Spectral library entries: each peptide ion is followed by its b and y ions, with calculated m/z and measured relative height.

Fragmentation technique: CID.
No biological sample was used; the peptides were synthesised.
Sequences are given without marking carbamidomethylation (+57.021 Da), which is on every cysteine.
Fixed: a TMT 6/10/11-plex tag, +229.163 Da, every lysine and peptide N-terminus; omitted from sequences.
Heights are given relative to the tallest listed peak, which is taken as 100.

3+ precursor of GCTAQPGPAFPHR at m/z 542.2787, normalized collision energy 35
175.1190   1 "y1"
362.6981   21 "y6^2"
391.2088   1 "y7^2"
409.2306   12 "y3"
439.7352   100 "y8^2"
447.2223   3 "b2"
503.7645   12 "y9^2"
548.2700   9 "b3"
556.2991   6 "y4"
619.3071   22 "b4"
627.3362   2 "y5"
724.3889   16 "y6"
725.8586   10 "b12^2"
747.3657   72 "b5"
781.4104   4 "y7"
878.4631   38 "y8"
901.4399   5 "b7"

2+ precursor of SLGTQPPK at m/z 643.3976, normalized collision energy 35
317.2022   14 "b1"
376.2757   45 "y1"
430.2863   13 "b2"
473.3285   18 "y2"
487.3078   10 "b3"
570.3813   100 "y3"
588.3555   21 "b4"
698.4398   20 "y4"
716.4140   83 "b5"
799.4875   6 "y5"
813.4668   3 "b6"
856.5090   16 "y6"
969.5930   8 "y7"

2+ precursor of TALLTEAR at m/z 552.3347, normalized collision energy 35
175.1190   9 "y1"
246.1561   99 "y2"
331.2179   8 "b1"
375.1987   2 "y3"
402.2550   7 "b2"
476.2463   17 "y4"
515.3391   20 "b3"
589.3304   16 "y5"
628.4232   23 "b4"
702.4145   11 "y6"
729.4708   18 "b5"
773.4516   15 "y7"
858.5134   100 "b6"
929.5505   15 "b7"

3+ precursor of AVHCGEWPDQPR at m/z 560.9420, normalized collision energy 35
175.1190   9 "y1"
269.1710   4 "b3^2"
272.1717   9 "y2"
301.2073   5 "b1"
306.6586   6 "y5^2"
349.1863   11 "b4^2"
377.6970   14 "b5^2"
399.6983   8 "y6^2"
400.2757   32 "b2"
442.2183   66 "b6^2"
464.2196   1 "y7^2"
492.7303   2 "y8^2"
515.2573   13 "y4"
535.2580   54 "b7^2"
537.3347   35 "b3"
572.7457   7 "y9^2"
583.7844   10 "b8^2"
612.3100   100 "y5"
641.2751   31 "y10^2"
690.8093   3 "y11^2"
697.3653   5 "b4"
705.3271   9 "b10^2"
753.8535   27 "b11^2"
754.3868   8 "b5"
798.3893   29 "y6"
883.4294   9 "b6"
927.4319   6 "y7"
984.4534   10 "y8"
1069.5087   3 "b7"
1144.4840   2 "y9"

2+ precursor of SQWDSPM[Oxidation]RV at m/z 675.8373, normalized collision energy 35
605.3076   68 "y5"
617.2979   8 "b8^2"
746.3671   100 "b4"
833.3991   4 "b5"

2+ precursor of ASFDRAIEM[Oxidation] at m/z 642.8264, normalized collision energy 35
295.0958   2 "y2"
301.2073   5 "b1"
388.2393   3 "b2"
403.7216   9 "b5^2"
439.2401   3 "b6^2"
495.7821   11 "b7^2"
535.3077   3 "b3"
560.3034   100 "b8^2"
635.3181   26 "y5"
650.3347   36 "b4"
750.3451   2 "y6"
806.4358   2 "b5"
877.4730   1 "b6"
897.4135   3 "y7"
984.4455   8 "y8"
990.5570   4 "b7"
1119.5996   4 "b8"

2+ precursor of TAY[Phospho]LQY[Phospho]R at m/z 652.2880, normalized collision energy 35
330.1493   4 "y4^2"
331.2179   51 "b1"
402.2550   46 "b2"
418.1486   81 "y2"
451.6641   2 "y5^2"
487.1826   4 "y6^2"
546.2072   34 "y3"
645.2847   58 "b3"
659.2913   69 "y4"
758.3687   36 "b4"
886.4273   100 "b5"
902.3209   53 "y5"
973.3580   79 "y6"
1129.4569   61 "b6"